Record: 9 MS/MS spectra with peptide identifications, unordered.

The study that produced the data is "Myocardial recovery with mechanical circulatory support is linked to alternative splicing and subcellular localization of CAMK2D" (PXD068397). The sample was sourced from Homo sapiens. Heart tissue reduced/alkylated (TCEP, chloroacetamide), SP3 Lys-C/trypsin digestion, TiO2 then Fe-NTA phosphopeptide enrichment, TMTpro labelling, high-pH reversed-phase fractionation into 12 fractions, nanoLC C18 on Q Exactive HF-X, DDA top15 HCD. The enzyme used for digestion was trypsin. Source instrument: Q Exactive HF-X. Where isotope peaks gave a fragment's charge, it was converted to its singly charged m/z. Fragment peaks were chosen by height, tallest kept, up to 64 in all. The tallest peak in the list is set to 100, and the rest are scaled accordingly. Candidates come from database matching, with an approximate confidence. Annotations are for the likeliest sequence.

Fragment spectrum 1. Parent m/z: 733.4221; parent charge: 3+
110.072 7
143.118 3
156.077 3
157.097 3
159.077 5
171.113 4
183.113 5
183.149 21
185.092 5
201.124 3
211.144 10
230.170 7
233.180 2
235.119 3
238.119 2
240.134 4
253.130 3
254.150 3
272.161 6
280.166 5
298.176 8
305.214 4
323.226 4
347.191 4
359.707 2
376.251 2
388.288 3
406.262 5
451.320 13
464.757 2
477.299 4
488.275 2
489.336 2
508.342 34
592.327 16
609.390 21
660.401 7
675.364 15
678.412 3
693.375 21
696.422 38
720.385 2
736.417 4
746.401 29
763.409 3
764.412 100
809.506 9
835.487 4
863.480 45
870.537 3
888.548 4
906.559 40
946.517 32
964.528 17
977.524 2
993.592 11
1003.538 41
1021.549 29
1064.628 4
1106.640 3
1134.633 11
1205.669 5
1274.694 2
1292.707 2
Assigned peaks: 143.12: AV-CO internal, 157.10: SP-CO internal, 159.08: TG internal, 171.11: AV internal, 183.11: VT-H2O internal, 183.15: PL-CO internal, 185.09: SP internal, 201.12: VT internal, 211.14: PL internal, 254.15: TAV-H2O internal, 272.16: TAV internal, 280.17: SPL-H2O internal, 298.18: SPL internal, 305.21: tag ion, 406.26: b1, 451.32: y1, 477.30: b2, 508.34: y2, 592.33: b3, 609.39: y3, 675.36: b4-H2O, 678.41: y4-H2O, 693.38: b4, 696.42: y4, 736.42: a5, 746.40: b5-H2O, 764.41: b5, 809.51: y5, 835.49: a6, 863.48: b6, 888.55: y6-H2O, 906.56: y6, 946.52: b7-H2O, 964.53: b7, 993.59: y7, 1003.54: b8-H2O, 1021.55: b8, 1064.63: y8, 1106.64: a9, 1134.63: b9, 1205.67: b10, 1274.69: b11-H2O, 1292.71: b11
Proposed peptide: [TMTpro]-TADTAVTGLASPLSTGK[TMTpro], 99%
Elemental formula: C83[13C]14H166N20[15N]4O32 | Calculated monoisotopic mass: 2197.2451 Da | Protein's organism: Homo sapiens

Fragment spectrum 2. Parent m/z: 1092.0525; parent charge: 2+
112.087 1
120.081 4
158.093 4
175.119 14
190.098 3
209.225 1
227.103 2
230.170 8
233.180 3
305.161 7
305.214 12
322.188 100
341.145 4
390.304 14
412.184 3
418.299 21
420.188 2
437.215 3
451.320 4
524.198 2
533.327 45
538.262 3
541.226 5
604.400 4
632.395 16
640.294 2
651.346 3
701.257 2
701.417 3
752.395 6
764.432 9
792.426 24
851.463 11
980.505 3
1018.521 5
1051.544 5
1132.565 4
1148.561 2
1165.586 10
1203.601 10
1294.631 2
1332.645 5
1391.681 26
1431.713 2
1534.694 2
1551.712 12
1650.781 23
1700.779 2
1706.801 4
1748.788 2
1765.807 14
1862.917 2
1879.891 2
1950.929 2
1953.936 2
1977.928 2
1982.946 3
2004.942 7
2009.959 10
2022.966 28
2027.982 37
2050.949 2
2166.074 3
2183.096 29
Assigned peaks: 112.09: immonium R-NH3, 120.08: immonium F, 158.09: y1-NH3, 175.12: y1, 227.10: PE internal, 305.16: y2-NH3, 305.21: tag ion, 322.19: y2, 341.15: PEN internal, 390.30: a1, 412.18: PENA internal, 418.30: b1, 420.19: y3-NH3, 437.22: y3, 533.33: b2, 538.26: y4, 541.23: PENAE internal, 604.40: a3, 632.40: b3, 640.29: PENAEV internal, 651.35: y5, 752.40: y6, 764.43: a4, 792.43: b4, 851.46: y7, 980.51: y8, 1018.52: b6, 1051.54: y9, 1132.57: b7, 1148.56: y10-NH3, 1165.59: y10, 1203.60: b8, 1294.63: y11, 1332.65: b9, 1391.68: y12, 1431.71: b10, 1534.69: y13-NH3, 1551.71: y13, 1650.78: y14, 1748.79: y15-NH3, 1765.81: y15, 2183.10: p
Proposed peptide: [TMTpro]-IDVC[Carbamidomethyl]PENAEVTLTDFR, 99%
Elemental formula: C88[13C]7H152N22[15N]2O32S | Calculated monoisotopic mass: 2182.0901 Da

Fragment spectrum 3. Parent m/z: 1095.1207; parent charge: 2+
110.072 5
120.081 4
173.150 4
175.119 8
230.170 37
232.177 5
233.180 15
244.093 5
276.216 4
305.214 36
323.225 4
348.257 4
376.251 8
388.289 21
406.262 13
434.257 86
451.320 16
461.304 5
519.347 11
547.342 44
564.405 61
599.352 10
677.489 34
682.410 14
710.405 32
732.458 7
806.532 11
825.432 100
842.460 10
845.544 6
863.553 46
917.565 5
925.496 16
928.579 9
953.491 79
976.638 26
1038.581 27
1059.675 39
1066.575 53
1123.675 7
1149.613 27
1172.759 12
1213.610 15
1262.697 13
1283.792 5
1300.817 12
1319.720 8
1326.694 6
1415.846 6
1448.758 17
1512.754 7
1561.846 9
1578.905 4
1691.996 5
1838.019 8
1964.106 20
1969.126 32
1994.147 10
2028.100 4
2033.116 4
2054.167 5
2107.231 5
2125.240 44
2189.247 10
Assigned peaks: 244.09: DQ internal, 305.21: tag ion, 406.26: a1, 434.26: b1, 519.35: a2, 547.34: b2, 564.41: y2, 677.49: y3, 682.41: a3, 710.41: b3, 732.46: GEIK[TMTpro] internal, 806.53: y4, 825.43: b4, 845.54: y5-H2O, 863.55: y5, 925.50: a5, 953.49: b5, 976.64: y6, 1038.58: a6, 1059.68: y7-CH4SO, 1066.58: b6, 1123.68: y7, 1149.61: b7-CH4SO, 1172.76: y8-CH4SO, 1213.61: b7, 1262.70: b8-CH4SO, 1300.82: y9-CH4SO, 1319.72: b9-CH4SO, 1326.69: b8, 1415.85: y10-CH4SO, 1448.76: b10-CH4SO, 1512.75: b10, 1561.85: b11-CH4SO, 1578.91: y11-CH4SO, 1692.00: y12-CH4SO, 1994.15: b12-CH4SO, 2189.25: p
Proposed peptide: [TMTpro]-ELYDQIM[Oxidation]LGEIK[TMTpro]L, 99%
Elemental formula: C87[13C]14H167N17[15N]4O29S | Calculated monoisotopic mass: 2188.2310 Da | Protein's organism: Homo sapiens

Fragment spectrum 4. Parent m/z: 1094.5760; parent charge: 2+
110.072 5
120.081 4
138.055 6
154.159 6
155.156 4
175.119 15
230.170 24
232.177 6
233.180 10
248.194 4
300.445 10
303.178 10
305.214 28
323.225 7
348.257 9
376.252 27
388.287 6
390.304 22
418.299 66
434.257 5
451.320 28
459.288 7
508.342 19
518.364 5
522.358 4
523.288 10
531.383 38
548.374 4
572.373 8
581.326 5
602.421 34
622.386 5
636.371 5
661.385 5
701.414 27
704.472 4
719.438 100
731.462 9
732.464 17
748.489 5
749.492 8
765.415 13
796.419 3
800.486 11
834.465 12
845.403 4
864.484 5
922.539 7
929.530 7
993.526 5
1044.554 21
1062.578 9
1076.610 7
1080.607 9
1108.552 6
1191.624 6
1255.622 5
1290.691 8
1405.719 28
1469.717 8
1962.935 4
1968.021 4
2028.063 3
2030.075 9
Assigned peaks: 120.08: immonium F, 305.21: tag ion, 348.26: a1, 376.25: b1, 451.32: y1, 459.29: b2-CH4SO, 508.34: y2, 523.29: b2, 572.37: b3-CH4SO, 622.39: y3, 636.37: b3, 701.41: b4-CH4SO, 719.44: y4, 765.42: b4, 800.49: b5-CH4SO, 834.47: y5, 864.48: b5, 929.53: b6-CH4SO, 993.53: b6, 1044.55: b7-CH4SO, 1062.58: p-CH4SO++, 1080.61: y7, 1108.55: b7, 1191.62: b8-CH4SO, 1255.62: b8, 1290.69: b9-CH4SO, 1405.72: y10-H2O, 1469.72: b10
Proposed peptide: [TMTpro]-AM[Oxidation]IEVEDFVDPNGK[TMTpro], 99%
Elemental formula: C84[13C]14H156N18[15N]4O31S | Calculated monoisotopic mass: 2187.1379 Da | Protein's organism: Homo sapiens

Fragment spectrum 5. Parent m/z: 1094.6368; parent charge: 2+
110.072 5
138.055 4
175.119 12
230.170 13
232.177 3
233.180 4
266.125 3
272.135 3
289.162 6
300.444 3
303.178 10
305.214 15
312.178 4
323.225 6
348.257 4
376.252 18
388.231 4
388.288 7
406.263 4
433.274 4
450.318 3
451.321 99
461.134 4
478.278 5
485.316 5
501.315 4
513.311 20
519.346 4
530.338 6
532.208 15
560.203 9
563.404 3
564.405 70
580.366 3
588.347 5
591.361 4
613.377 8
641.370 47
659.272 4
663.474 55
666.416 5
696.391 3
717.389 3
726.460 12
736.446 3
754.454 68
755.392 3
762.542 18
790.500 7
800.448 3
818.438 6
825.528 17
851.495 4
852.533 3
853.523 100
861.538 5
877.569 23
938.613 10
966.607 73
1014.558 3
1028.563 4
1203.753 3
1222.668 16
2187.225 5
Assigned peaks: 110.07: immonium H, 272.14: RD internal, 305.21: tag ion, 348.26: a1, 376.25: b1, 433.27: b2, 451.32: y1, 564.41: y2, 825.53: a6, 853.52: b6, 938.61: a7, 966.61: b7, 1222.67: y7
Proposed peptide: [TMTpro]-AGVLAHLEEERDLK[TMTpro], 90%
Elemental formula: C84[13C]14H164N22[15N]4O29 | Calculated monoisotopic mass: 2187.2509 Da

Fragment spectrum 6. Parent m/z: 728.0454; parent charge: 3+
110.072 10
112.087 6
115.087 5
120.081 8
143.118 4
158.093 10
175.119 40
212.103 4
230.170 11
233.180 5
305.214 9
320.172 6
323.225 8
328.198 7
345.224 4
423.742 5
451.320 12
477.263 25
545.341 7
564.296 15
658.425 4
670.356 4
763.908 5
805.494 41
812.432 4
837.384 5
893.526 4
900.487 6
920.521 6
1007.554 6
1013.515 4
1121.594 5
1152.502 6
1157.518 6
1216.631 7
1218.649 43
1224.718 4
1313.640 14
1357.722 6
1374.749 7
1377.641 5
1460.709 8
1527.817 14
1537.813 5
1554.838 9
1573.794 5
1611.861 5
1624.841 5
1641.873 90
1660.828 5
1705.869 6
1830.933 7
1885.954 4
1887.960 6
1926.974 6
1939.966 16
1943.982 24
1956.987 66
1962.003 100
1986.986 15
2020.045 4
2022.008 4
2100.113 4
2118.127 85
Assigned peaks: 112.09: immonium R-NH3, 120.08: immonium F, 158.09: y1-NH3, 175.12: y1, 305.21: tag ion, 328.20: y3-NH3, 345.22: y3, 477.26: b2, 545.34: y5, 564.30: b3, 658.43: y6, 805.49: y7, 900.49: b6-CH4SO, 920.52: y8, 1007.55: y9, 1121.59: y10, 1218.65: y11, 1313.64: b10-CH4SO, 1357.72: y12-NH3, 1374.75: y12, 1377.64: b10, 1460.71: b11-CH4SO, 1554.84: y14-CH4SO, 1573.79: b12-CH4SO, 1641.87: y15-CH4SO, 1660.83: b13-CH4SO, 1705.87: y15, 1830.93: b15-CH4SO
Proposed peptide: [TMTpro]-GDSPM[Oxidation]RPNSDFISLGLR, 99%
Elemental formula: C87[13C]7H153N25[15N]2O30S | Calculated monoisotopic mass: 2181.1173 Da | Protein's organism: Homo sapiens

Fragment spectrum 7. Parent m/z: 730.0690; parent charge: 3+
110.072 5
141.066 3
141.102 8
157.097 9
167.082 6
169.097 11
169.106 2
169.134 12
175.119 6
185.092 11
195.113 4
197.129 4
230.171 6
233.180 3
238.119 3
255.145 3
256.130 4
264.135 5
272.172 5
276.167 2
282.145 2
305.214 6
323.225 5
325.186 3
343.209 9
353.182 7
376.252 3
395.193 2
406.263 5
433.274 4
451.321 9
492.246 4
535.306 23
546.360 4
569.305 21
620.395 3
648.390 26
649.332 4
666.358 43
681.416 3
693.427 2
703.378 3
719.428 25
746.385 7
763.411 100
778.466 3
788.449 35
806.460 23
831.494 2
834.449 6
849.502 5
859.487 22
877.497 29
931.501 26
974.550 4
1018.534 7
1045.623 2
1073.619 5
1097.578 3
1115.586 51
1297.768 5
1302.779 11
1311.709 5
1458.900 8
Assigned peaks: 141.10: AP-CO internal, 157.10: PS-CO internal, 167.08: PS-H2O internal, 169.10: AP internal, 169.13: PV-CO internal, 175.12: y1, 185.09: PS internal, 195.11: PP internal, 197.13: PV internal, 238.12: SAP-H2O internal, 255.15: y2-NH3, 256.13: SAP internal, 264.14: PSP-H2O internal, 272.17: y2, 282.15: PSP internal, 305.21: tag ion, 343.21: y3, 353.18: PSPA internal, 395.19: PPEA internal, 406.26: b1, 492.25: PPPEA internal, 535.31: b2, 569.31: y5, 620.40: a3, 648.39: b3, 649.33: y6-NH3, 666.36: y6, 719.43: b4, 746.39: y7-NH3, 763.41: y7, 778.47: a5, 788.45: b5-H2O, 806.46: b5, 834.45: y8, 849.50: a6, 859.49: b6-H2O, 877.50: b6, 931.50: y9, 974.55: b7, 1018.53: y10, 1045.62: a8, 1073.62: b8, 1097.58: y11-H2O, 1115.59: y11, 1311.71: y13
Proposed peptide: [TMTpro]-TELASAPVPSPAPPPEAPR, 99%
Elemental formula: C92[13C]7H159N23[15N]2O30 | Calculated monoisotopic mass: 2187.1860 Da | Protein's organism: Homo sapiens

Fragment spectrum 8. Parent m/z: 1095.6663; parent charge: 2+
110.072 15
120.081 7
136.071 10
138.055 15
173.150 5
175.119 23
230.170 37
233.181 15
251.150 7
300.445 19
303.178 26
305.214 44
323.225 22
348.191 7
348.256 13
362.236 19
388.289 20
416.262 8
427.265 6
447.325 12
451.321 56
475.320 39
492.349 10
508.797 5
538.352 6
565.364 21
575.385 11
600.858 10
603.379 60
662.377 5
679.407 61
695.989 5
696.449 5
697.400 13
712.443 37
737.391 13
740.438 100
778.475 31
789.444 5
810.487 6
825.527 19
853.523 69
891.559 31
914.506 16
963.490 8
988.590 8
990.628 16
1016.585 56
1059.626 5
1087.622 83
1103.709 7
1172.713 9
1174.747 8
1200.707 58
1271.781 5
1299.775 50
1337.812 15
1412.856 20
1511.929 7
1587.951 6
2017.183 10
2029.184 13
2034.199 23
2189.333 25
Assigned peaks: 110.07: immonium H, 251.15: HL internal, 305.21: tag ion, 348.19: LYA internal, 362.24: b1, 447.33: a2, 451.32: y1, 475.32: b2, 565.36: y2, 575.39: a3, 600.86: b8++, 603.38: b3, 662.38: y3-NH3, 679.41: y3, 712.44: a4, 740.44: b4, 778.48: y4, 825.53: a5, 853.52: b5, 891.56: y5, 988.59: a6, 990.63: y6, 1016.59: b6, 1059.63: a7, 1087.62: b7, 1103.71: y7, 1172.71: a8, 1174.75: y8, 1200.71: b8, 1271.78: a9, 1299.78: b9, 1337.81: y9, 1412.86: b10, 1511.93: b11, 1587.95: y11
Proposed peptide: [TMTpro]-GLQHLYALVLVNNK[TMTpro], 99%
Elemental formula: C89[13C]14H170N22[15N]4O25 | Calculated monoisotopic mass: 2189.3182 Da | Protein's organism: Homo sapiens

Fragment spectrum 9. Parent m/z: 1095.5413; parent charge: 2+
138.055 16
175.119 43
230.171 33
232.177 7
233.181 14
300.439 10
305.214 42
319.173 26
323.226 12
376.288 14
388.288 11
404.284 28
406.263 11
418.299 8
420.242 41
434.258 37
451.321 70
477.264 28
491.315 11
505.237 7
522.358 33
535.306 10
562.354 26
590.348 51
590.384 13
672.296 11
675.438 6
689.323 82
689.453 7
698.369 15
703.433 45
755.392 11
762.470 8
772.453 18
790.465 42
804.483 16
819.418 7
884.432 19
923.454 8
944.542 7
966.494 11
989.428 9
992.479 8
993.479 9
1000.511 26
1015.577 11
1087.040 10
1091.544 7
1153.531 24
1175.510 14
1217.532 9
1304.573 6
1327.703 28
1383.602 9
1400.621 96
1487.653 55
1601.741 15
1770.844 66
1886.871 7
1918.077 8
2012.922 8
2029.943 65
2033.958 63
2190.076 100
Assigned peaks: 175.12: y1, 305.21: tag ion, 319.17: y3, 420.24: b1, 477.26: b2, 505.24: y5, 562.35: a3, 590.35: b3, 672.30: y7-NH3, 675.44: a4, 689.32: y7, 703.43: b4, 762.47: a5, 772.45: b5-H2O, 790.47: b5, 944.54: b7, 989.43: y10, 1015.58: b8, 1175.51: y11, 1383.60: y14-NH3, 1400.62: y14, 1487.65: y15, 1770.84: y18, 2190.08: p
Proposed peptide: [TMTpro]-DGLLSPGAWNGEPSGEGSR, 99%
Elemental formula: C87[13C]7H145N25[15N]2O33 | Calculated monoisotopic mass: 2189.0674 Da | Protein's organism: Homo sapiens